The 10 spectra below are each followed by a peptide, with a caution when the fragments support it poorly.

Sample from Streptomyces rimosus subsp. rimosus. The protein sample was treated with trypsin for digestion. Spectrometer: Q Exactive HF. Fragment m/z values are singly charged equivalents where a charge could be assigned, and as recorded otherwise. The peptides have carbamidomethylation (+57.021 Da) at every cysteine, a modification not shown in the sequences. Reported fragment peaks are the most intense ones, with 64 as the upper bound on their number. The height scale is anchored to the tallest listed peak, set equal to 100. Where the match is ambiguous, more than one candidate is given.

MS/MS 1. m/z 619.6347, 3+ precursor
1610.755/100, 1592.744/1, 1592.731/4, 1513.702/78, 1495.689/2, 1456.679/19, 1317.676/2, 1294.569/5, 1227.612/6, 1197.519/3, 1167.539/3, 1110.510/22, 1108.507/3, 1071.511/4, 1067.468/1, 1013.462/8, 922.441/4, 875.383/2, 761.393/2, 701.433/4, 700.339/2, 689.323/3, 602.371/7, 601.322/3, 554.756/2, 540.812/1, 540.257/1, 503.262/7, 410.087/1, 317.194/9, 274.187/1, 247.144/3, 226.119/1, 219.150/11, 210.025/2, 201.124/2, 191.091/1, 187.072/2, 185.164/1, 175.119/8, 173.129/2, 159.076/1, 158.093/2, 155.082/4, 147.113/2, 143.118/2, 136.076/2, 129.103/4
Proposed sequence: VFPGGGDRPVGEADADAAR [0.99]
Mass error: +0.5 ppm
Observed mass: 1855.882 Da
Fragment matches:
1610.755/100 y17, 1592.744/1 y17-H2O, 1592.731/4 none, 1513.702/78 y16, 1495.689/2 y16-H2O, 1456.679/19 y15, 1317.676/2 none, 1294.569/5 none, 1227.612/6 y12, 1197.519/3 none, 1167.539/3 none, 1110.510/22 none, 1108.507/3 none, 1071.511/4 y11, 1067.468/1 none, 1013.462/8 none, 922.441/4 none, 875.383/2 y9, 761.393/2 none, 701.433/4 none, 700.339/2 y14²⁺, 689.323/3 y7, 602.371/7 none, 601.322/3 none, 554.756/2 none, 540.812/1 none, 540.257/1 int. PGGGDR, 503.262/7 y5, 410.087/1 none, 317.194/9 y3, 274.187/1 none, 247.144/3 b2, 226.119/1 none, 219.150/11 a2, 210.025/2 none, 201.124/2 none, 191.091/1 none, 187.072/2 int. GE, 185.164/1 none, 175.119/8 y1, 173.129/2 none, 159.076/1 int. GE-CO, 158.093/2 y1-NH3, 155.082/4 int. PG, 147.113/2 none, 143.118/2 none, 136.076/2 none, 129.103/4 none

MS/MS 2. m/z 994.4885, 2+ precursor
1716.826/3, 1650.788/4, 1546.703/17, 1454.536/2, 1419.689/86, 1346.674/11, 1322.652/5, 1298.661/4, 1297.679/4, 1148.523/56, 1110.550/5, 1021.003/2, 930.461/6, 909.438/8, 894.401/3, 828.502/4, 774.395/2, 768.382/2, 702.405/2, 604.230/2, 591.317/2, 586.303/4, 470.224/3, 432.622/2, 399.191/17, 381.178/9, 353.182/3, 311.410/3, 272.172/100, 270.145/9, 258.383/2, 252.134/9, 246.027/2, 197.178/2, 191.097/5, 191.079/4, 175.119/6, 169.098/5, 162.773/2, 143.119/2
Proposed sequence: AVPATEPPDADSTVHLDPR [0.90]
Mass error: -1.1 ppm
Observed mass: 1986.962 Da
Fragment matches:
1716.826/3 b17, 1650.788/4 none, 1546.703/17 none, 1454.536/2 none, 1419.689/86 y13, 1346.674/11 none, 1322.652/5 none, 1298.661/4 none, 1297.679/4 none, 1148.523/56 none, 1110.550/5 y10, 1021.003/2 none, 930.461/6 none, 909.438/8 y17²⁺, 894.401/3 none, 828.502/4 none, 774.395/2 none, 768.382/2 none, 702.405/2 none, 604.230/2 none, 591.317/2 none, 586.303/4 none, 470.224/3 none, 432.622/2 none, 399.191/17 int. PATE, 381.178/9 int. PPDA, 353.182/3 none, 311.410/3 none, 272.172/100 y2, 270.145/9 int. PAT, 258.383/2 none, 252.134/9 int. PAT-H2O, 246.027/2 none, 197.178/2 none, 191.097/5 none, 191.079/4 none, 175.119/6 y1, 169.098/5 int. PA, 162.773/2 none, 143.119/2 a2

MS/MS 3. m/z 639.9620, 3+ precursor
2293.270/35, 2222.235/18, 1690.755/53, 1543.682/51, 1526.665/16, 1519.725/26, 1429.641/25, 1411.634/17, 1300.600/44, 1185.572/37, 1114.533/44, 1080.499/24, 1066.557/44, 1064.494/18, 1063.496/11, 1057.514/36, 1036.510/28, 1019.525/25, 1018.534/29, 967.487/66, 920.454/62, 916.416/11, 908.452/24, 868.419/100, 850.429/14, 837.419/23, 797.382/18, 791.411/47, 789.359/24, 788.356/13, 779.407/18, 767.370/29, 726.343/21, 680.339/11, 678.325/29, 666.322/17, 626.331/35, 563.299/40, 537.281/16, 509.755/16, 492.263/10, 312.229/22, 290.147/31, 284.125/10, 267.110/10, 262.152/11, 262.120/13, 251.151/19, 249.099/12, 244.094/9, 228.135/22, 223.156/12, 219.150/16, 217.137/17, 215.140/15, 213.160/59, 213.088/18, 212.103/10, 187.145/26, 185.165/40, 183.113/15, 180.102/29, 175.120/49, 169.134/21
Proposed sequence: GAVFNEDAGHELDASVMR [0.99]
Mass error: -2.3 ppm
Observed mass: 1916.864 Da
Fragment matches:
2293.270/35 none, 2222.235/18 none, 1690.755/53 y15, 1543.682/51 y14, 1526.665/16 y14-NH3, 1519.725/26 none, 1429.641/25 y13, 1411.634/17 y13-H2O, 1300.600/44 y12, 1185.572/37 y11, 1114.533/44 y10, 1080.499/24 none, 1066.557/44 none, 1064.494/18 none, 1063.496/11 none, 1057.514/36 y9, 1036.510/28 none, 1019.525/25 none, 1018.534/29 none, 967.487/66 none, 920.454/62 y8, 916.416/11 none, 908.452/24 none, 868.419/100 none, 850.429/14 none, 837.419/23 none, 797.382/18 none, 791.411/47 y7, 789.359/24 none, 788.356/13 none, 779.407/18 none, 767.370/29 none, 726.343/21 none, 680.339/11 none, 678.325/29 y6, 666.322/17 none, 626.331/35 none, 563.299/40 y5, 537.281/16 none, 509.755/16 none, 492.263/10 y4, 312.229/22 none, 290.147/31 none, 284.125/10 none, 267.110/10 none, 262.152/11 none, 262.120/13 none, 251.151/19 none, 249.099/12 none, 244.094/9 int. DAG, 228.135/22 b3, 223.156/12 none, 219.150/16 none, 217.137/17 none, 215.140/15 none, 213.160/59 none, 213.088/18 none, 212.103/10 none, 187.145/26 none, 185.165/40 none, 183.113/15 none, 180.102/29 none, 175.120/49 y1, 169.134/21 none

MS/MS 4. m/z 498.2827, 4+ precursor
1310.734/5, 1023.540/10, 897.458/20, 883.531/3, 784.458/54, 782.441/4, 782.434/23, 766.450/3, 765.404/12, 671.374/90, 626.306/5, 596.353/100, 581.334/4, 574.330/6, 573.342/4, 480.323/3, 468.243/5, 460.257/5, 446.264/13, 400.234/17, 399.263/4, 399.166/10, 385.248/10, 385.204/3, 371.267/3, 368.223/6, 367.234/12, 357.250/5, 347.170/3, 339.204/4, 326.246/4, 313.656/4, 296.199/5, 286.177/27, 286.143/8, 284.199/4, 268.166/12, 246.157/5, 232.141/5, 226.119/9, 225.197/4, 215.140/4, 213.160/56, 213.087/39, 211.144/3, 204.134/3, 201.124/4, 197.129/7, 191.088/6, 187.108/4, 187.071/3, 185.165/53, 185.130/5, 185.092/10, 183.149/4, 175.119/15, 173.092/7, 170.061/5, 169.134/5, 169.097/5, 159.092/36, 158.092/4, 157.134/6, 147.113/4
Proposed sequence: LHPVVTAQAAATSAVLLDGR [0.90]
Mass error: +0.5 ppm
Observed mass: 1989.102 Da
Fragment matches:
1310.734/5 none, 1023.540/10 none, 897.458/20 none, 883.531/3 none, 784.458/54 none, 782.441/4 none, 782.434/23 none, 766.450/3 none, 765.404/12 none, 671.374/90 none, 626.306/5 none, 596.353/100 none, 581.334/4 none, 574.330/6 none, 573.342/4 y5, 480.323/3 none, 468.243/5 none, 460.257/5 y4, 446.264/13 none, 400.234/17 none, 399.263/4 none, 399.166/10 none, 385.248/10 none, 385.204/3 none, 371.267/3 none, 368.223/6 none, 367.234/12 none, 357.250/5 none, 347.170/3 y3, 339.204/4 none, 326.246/4 none, 313.656/4 none, 296.199/5 none, 286.177/27 none, 286.143/8 none, 284.199/4 none, 268.166/12 none, 246.157/5 none, 232.141/5 y2, 226.119/9 none, 225.197/4 none, 215.140/4 b4-H2O²⁺, 213.160/56 none, 213.087/39 none, 211.144/3 none, 204.134/3 none, 201.124/4 none, 197.129/7 none, 191.088/6 none, 187.108/4 none, 187.071/3 none, 185.165/53 none, 185.130/5 none, 185.092/10 none, 183.149/4 none, 175.119/15 y1, 173.092/7 none, 170.061/5 none, 169.134/5 none, 169.097/5 none, 159.092/36 none, 158.092/4 y1-NH3, 157.134/6 none, 147.113/4 none

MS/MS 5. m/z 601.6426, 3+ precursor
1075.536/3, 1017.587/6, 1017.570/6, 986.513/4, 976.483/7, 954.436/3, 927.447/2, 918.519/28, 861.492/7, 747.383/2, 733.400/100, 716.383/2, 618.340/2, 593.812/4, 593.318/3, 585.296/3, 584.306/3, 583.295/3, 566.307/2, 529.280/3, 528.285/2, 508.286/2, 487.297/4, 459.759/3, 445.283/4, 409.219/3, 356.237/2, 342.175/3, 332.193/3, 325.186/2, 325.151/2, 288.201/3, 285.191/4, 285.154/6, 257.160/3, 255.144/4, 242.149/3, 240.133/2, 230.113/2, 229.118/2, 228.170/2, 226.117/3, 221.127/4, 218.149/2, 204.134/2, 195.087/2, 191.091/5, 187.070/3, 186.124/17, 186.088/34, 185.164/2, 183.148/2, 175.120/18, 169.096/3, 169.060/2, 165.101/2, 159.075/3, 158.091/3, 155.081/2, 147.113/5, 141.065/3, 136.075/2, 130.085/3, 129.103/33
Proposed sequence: DAQDAVPAGAGRPEIHAK [0.60]
Observed mass: 1801.906 Da
Fragment matches:
1075.536/3 none, 1017.587/6 none, 1017.570/6 y10-H2O, 986.513/4 none, 976.483/7 none, 954.436/3 none, 927.447/2 none, 918.519/28 none, 861.492/7 none, 747.383/2 none, 733.400/100 none, 716.383/2 none, 618.340/2 none, 593.812/4 y12-NH3²⁺, 593.318/3 y12-H2O²⁺, 585.296/3 none, 584.306/3 none, 583.295/3 none, 566.307/2 none, 529.280/3 none, 528.285/2 none, 508.286/2 none, 487.297/4 none, 459.759/3 none, 445.283/4 none, 409.219/3 none, 356.237/2 none, 342.175/3 none, 332.193/3 none, 325.186/2 none, 325.151/2 none, 288.201/3 none, 285.191/4 none, 285.154/6 none, 257.160/3 none, 255.144/4 none, 242.149/3 none, 240.133/2 none, 230.113/2 none, 229.118/2 none, 228.170/2 none, 226.117/3 none, 221.127/4 none, 218.149/2 y2, 204.134/2 none, 195.087/2 none, 191.091/5 none, 187.070/3 b2, 186.124/17 none, 186.088/34 none, 185.164/2 none, 183.148/2 none, 175.120/18 none, 169.096/3 none, 169.060/2 b2-H2O, 165.101/2 none, 159.075/3 a2, 158.091/3 none, 155.081/2 none, 147.113/5 y1, 141.065/3 none, 136.075/2 none, 130.085/3 y1-NH3, 129.103/33 y1-H2O

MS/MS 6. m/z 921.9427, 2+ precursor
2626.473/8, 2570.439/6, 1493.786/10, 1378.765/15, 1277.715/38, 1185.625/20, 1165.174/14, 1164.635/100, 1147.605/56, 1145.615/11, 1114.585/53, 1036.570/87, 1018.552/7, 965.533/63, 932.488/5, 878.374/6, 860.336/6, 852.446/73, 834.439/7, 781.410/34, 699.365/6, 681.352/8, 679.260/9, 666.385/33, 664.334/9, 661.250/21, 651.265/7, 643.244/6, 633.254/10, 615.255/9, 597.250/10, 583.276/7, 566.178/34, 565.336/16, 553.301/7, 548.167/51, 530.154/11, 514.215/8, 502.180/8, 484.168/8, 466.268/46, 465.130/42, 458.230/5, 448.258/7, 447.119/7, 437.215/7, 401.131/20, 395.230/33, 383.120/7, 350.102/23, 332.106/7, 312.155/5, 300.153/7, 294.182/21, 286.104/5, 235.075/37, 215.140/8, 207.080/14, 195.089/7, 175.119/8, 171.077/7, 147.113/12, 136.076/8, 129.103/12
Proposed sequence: M[Oxidation]SDDTIQALADTVATFK [0.99]
Mass error: -0.5 ppm
Observed mass: 1841.871 Da
Fragment matches:
2626.473/8 none, 2570.439/6 none, 1493.786/10 y14, 1378.765/15 y13, 1277.715/38 y12, 1185.625/20 none, 1165.174/14 none, 1164.635/100 y11, 1147.605/56 y11-NH3, 1145.615/11 none, 1114.585/53 none, 1036.570/87 y10, 1018.552/7 y10-H2O, 965.533/63 y9, 932.488/5 none, 878.374/6 none, 860.336/6 none, 852.446/73 y8, 834.439/7 y8-H2O, 781.410/34 y7, 699.365/6 none, 681.352/8 none, 679.260/9 b6, 666.385/33 y6, 664.334/9 none, 661.250/21 b6-H2O, 651.265/7 a6, 643.244/6 none, 633.254/10 none, 615.255/9 none, 597.250/10 none, 583.276/7 none, 566.178/34 b5, 565.336/16 y5, 553.301/7 none, 548.167/51 b5-H2O, 530.154/11 none, 514.215/8 none, 502.180/8 b5-CH4SO, 484.168/8 none, 466.268/46 y4, 465.130/42 b4, 458.230/5 none, 448.258/7 y4-H2O, 447.119/7 b4-H2O, 437.215/7 none, 401.131/20 b4-CH4SO, 395.230/33 y3, 383.120/7 none, 350.102/23 b3, 332.106/7 none, 312.155/5 none, 300.153/7 none, 294.182/21 y2, 286.104/5 b3-CH4SO, 235.075/37 b2, 215.140/8 int. TI, 207.080/14 a2, 195.089/7 none, 175.119/8 none, 171.077/7 b2-CH4SO, 147.113/12 y1, 136.076/8 none, 129.103/12 y1-H2O

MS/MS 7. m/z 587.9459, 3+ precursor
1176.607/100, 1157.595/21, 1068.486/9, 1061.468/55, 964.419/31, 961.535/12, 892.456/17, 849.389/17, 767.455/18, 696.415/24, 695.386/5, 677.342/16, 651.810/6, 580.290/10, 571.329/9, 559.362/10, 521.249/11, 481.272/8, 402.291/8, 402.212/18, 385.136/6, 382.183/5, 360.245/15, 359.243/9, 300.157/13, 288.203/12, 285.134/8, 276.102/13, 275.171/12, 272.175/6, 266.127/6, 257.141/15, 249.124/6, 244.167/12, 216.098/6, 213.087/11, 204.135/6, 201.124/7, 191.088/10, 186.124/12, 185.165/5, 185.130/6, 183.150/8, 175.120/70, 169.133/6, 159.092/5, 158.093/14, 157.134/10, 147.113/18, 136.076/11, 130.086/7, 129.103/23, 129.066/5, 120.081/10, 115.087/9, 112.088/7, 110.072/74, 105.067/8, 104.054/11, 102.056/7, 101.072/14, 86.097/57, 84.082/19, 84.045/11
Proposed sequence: AGM[Oxidation]AIGGDFSHQAVEAGK [0.90]
Mass error: +0.4 ppm
Observed mass: 1760.816 Da
Fragment matches:
1176.607/100 none, 1157.595/21 none, 1068.486/9 none, 1061.468/55 none, 964.419/31 none, 961.535/12 none, 892.456/17 none, 849.389/17 none, 767.455/18 none, 696.415/24 none, 695.386/5 none, 677.342/16 none, 651.810/6 y13²⁺, 580.290/10 none, 571.329/9 none, 559.362/10 none, 521.249/11 none, 481.272/8 none, 402.291/8 none, 402.212/18 none, 385.136/6 none, 382.183/5 none, 360.245/15 none, 359.243/9 none, 300.157/13 int. AVE, 288.203/12 none, 285.134/8 none, 276.102/13 b3, 275.171/12 y3, 272.175/6 none, 266.127/6 none, 257.141/15 none, 249.124/6 none, 244.167/12 none, 216.098/6 none, 213.087/11 none, 204.135/6 y2, 201.124/7 none, 191.088/10 none, 186.124/12 y2-H2O, 185.165/5 none, 185.130/6 none, 183.150/8 none, 175.120/70 none, 169.133/6 none, 159.092/5 none, 158.093/14 none, 157.134/10 none, 147.113/18 y1, 136.076/11 none, 130.086/7 y1-NH3, 129.103/23 y1-H2O, 129.066/5 b2, 120.081/10 imm. F, 115.087/9 none, 112.088/7 none, 110.072/74 imm. H, 105.067/8 none, 104.054/11 imm. M, 102.056/7 imm. E, 101.072/14 a2, 86.097/57 imm. L/I, 84.082/19 imm. K-NH3, 84.045/11 imm. E-H2O

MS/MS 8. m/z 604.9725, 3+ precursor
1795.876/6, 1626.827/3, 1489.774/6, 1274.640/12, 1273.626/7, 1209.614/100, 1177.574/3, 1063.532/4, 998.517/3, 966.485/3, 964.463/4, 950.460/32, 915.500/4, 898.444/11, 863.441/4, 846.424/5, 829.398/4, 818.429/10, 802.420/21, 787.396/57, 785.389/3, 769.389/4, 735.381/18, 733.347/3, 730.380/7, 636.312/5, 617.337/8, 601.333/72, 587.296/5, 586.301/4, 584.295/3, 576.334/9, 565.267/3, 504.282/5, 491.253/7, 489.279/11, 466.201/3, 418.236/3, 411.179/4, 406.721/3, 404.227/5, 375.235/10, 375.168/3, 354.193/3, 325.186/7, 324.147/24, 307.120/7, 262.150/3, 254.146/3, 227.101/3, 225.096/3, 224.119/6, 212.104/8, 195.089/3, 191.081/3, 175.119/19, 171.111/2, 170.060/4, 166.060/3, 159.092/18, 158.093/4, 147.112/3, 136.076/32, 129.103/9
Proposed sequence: WHSKPNLYGEPELSR [0.99]
Mass error: +0.1 ppm
Observed mass: 1811.896 Da
Fragment matches:
1795.876/6 none, 1626.827/3 y14, 1489.774/6 y13, 1274.640/12 y11, 1273.626/7 none, 1209.614/100 none, 1177.574/3 y10, 1063.532/4 y9, 998.517/3 none, 966.485/3 none, 964.463/4 none, 950.460/32 y8, 915.500/4 none, 898.444/11 none, 863.441/4 none, 846.424/5 b7-NH3, 829.398/4 none, 818.429/10 none, 802.420/21 none, 787.396/57 y7, 785.389/3 none, 769.389/4 y7-H2O, 735.381/18 none, 733.347/3 b6-NH3, 730.380/7 y6, 636.312/5 none, 617.337/8 none, 601.333/72 y5, 587.296/5 none, 586.301/4 none, 584.295/3 none, 576.334/9 none, 565.267/3 none, 504.282/5 y4, 491.253/7 none, 489.279/11 none, 466.201/3 none, 418.236/3 none, 411.179/4 b3, 406.721/3 none, 404.227/5 none, 375.235/10 y3, 375.168/3 none, 354.193/3 none, 325.186/7 int. PNL, 324.147/24 b2, 307.120/7 none, 262.150/3 y2, 254.146/3 none, 227.101/3 int. EP, 225.096/3 int. HS, 224.119/6 none, 212.104/8 int. PN, 195.089/3 none, 191.081/3 none, 175.119/19 y1, 171.111/2 none, 170.060/4 none, 166.060/3 none, 159.092/18 imm. W, 158.093/4 y1-NH3, 147.112/3 none, 136.076/32 imm. Y, 129.103/9 none

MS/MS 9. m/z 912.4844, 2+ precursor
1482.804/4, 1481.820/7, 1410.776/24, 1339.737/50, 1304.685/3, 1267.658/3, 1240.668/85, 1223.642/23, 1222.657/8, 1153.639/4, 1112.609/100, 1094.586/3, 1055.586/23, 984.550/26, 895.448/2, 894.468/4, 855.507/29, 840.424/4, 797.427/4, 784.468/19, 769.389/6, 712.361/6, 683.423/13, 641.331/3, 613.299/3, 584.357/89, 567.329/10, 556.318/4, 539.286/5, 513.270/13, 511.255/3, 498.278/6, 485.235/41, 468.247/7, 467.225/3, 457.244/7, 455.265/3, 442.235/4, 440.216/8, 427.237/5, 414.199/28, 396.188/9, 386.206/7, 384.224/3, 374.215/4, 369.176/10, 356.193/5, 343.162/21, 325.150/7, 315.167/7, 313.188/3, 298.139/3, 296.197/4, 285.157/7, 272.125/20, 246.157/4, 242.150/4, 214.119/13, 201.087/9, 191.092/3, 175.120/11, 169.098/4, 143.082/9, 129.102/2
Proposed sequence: AAAEAAVQGAEATVPLQAR [0.99]
Mass error: +0.3 ppm
Observed mass: 1822.954 Da
Fragment matches:
1482.804/4 none, 1481.820/7 y15, 1410.776/24 y14, 1339.737/50 y13, 1304.685/3 none, 1267.658/3 none, 1240.668/85 y12, 1223.642/23 y12-NH3, 1222.657/8 y12-H2O, 1153.639/4 none, 1112.609/100 y11, 1094.586/3 none, 1055.586/23 y10, 984.550/26 y9, 895.448/2 none, 894.468/4 none, 855.507/29 y8, 840.424/4 b10, 797.427/4 none, 784.468/19 y7, 769.389/6 b9, 712.361/6 b8, 683.423/13 y6, 641.331/3 none, 613.299/3 none, 584.357/89 y5, 567.329/10 y5-NH3, 556.318/4 none, 539.286/5 none, 513.270/13 none, 511.255/3 none, 498.278/6 none, 485.235/41 b6, 468.247/7 none, 467.225/3 b6-H2O, 457.244/7 a6, 455.265/3 none, 442.235/4 none, 440.216/8 none, 427.237/5 none, 414.199/28 b5, 396.188/9 b5-H2O, 386.206/7 a5, 384.224/3 none, 374.215/4 y3, 369.176/10 none, 356.193/5 int. AVQG, 343.162/21 b4, 325.150/7 b4-H2O, 315.167/7 a4, 313.188/3 int. LQA, 298.139/3 none, 296.197/4 none, 285.157/7 int. VQG, 272.125/20 int. AAE, 246.157/4 y2, 242.150/4 int. LQ, 214.119/13 b3, 201.087/9 int. AE, 191.092/3 none, 175.120/11 y1, 169.098/4 none, 143.082/9 b2, 129.102/2 none

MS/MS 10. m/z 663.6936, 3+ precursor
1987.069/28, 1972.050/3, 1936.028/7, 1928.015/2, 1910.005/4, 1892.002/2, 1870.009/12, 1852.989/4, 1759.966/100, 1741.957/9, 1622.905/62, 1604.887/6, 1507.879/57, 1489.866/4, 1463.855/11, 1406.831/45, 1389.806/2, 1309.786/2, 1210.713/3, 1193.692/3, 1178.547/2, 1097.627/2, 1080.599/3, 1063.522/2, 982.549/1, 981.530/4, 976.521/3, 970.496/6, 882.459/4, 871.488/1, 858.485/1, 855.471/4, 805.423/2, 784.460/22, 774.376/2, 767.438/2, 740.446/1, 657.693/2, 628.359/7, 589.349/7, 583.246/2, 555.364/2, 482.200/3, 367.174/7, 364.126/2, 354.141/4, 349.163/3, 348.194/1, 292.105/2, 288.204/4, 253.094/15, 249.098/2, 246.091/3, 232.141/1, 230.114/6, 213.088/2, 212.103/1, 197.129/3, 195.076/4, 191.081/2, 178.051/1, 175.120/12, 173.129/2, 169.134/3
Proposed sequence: TQHDTPVLVVDRPGWIR [0.99]
Mass error: -0.1 ppm
Observed mass: 1988.059 Da
Fragment matches:
1987.069/28 none, 1972.050/3 none, 1936.028/7 none, 1928.015/2 none, 1910.005/4 none, 1892.002/2 none, 1870.009/12 y16-H2O, 1852.989/4 none, 1759.966/100 y15, 1741.957/9 y15-H2O, 1622.905/62 y14, 1604.887/6 y14-H2O, 1507.879/57 y13, 1489.866/4 y13-H2O, 1463.855/11 none, 1406.831/45 y12, 1389.806/2 y12-NH3, 1309.786/2 y11, 1210.713/3 y10, 1193.692/3 y10-NH3, 1178.547/2 none, 1097.627/2 y9, 1080.599/3 y9-NH3, 1063.522/2 none, 982.549/1 none, 981.530/4 y8-NH3, 976.521/3 none, 970.496/6 none, 882.459/4 y7-NH3, 871.488/1 y15-H2O²⁺, 858.485/1 none, 855.471/4 none, 805.423/2 none, 784.460/22 y6, 774.376/2 none, 767.438/2 y6-NH3, 740.446/1 none, 657.693/2 precursor-H2O³⁺, 628.359/7 y5, 589.349/7 none, 583.246/2 b5, 555.364/2 none, 482.200/3 b4, 367.174/7 b3, 364.126/2 none, 354.141/4 int. HDT, 349.163/3 b3-H2O, 348.194/1 none, 292.105/2 none, 288.204/4 y2, 253.094/15 int. HD, 249.098/2 none, 246.091/3 none, 232.141/1 none, 230.114/6 b2, 213.088/2 b2-NH3, 212.103/1 b2-H2O, 197.129/3 int. PV, 195.076/4 none, 191.081/2 none, 178.051/1 none, 175.120/12 y1, 173.129/2 none, 169.134/3 int. PV-CO